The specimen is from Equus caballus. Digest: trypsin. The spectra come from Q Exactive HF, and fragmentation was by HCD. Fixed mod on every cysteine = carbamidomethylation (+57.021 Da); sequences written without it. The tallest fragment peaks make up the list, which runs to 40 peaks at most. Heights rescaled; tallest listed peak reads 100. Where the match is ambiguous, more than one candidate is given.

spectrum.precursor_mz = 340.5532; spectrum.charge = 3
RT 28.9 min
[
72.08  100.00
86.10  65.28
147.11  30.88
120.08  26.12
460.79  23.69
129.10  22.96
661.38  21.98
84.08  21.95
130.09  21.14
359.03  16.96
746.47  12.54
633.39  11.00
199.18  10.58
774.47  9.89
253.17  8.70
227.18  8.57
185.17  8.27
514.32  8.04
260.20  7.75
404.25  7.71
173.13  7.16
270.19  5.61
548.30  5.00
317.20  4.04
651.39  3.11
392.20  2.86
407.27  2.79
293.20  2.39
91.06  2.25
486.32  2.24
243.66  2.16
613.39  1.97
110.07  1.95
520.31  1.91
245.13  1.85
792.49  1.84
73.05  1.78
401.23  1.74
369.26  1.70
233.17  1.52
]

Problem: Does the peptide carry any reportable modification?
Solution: No modifications to list.

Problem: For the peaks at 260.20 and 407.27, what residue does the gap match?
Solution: The gap is 147.07, which matches phenylalanine (F), residue mass 147.07.

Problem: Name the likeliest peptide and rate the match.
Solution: VIRPFFLK, probability 0.99

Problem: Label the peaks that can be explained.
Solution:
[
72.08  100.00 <imm(V)>
86.10  65.28 <imm(L/I)>
147.11  30.88 <y1>
120.08  26.12 <imm(F)>
460.79  23.69 <y7++>
129.10  22.96 <y1-H2O>
661.38  21.98 <unknown>
84.08  21.95 <imm(K-NH3)>
130.09  21.14 <y1-NH3>
359.03  16.96 <unknown>
746.47  12.54 <unknown>
633.39  11.00 <unknown>
199.18  10.58 <unknown>
774.47  9.89 <unknown>
253.17  8.70 <unknown>
227.18  8.57 <unknown>
185.17  8.27 <a2>
514.32  8.04 <int. IRPF>
260.20  7.75 <y2>
404.25  7.71 <y6++>
173.13  7.16 <unknown>
270.19  5.61 <int. IR>
548.30  5.00 <int. RPFF>
317.20  4.04 <unknown>
651.39  3.11 <y5>
392.20  2.86 <int. PFF>
407.27  2.79 <y3>
293.20  2.39 <unknown>
91.06  2.25 <unknown>
486.32  2.24 <unknown>
243.66  2.16 <unknown>
613.39  1.97 <b5>
110.07  1.95 <unknown>
520.31  1.91 <unknown>
245.13  1.85 <int. PF>
792.49  1.84 <unknown>
73.05  1.78 <unknown>
401.23  1.74 <int. RPF>
369.26  1.70 <b3>
233.17  1.52 <unknown>
]

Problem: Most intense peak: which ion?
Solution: m/z 72.08 represents imm(V), namely the immonium ion of valine.

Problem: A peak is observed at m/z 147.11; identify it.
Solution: The peak at m/z 147.11 is y1: the last residue (K), charge 1+.

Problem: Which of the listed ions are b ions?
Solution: b3 and b5.

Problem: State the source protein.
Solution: Receptor expression-enhancing protein (REEP5, A0A9L0TBL2), residues 140 to 147.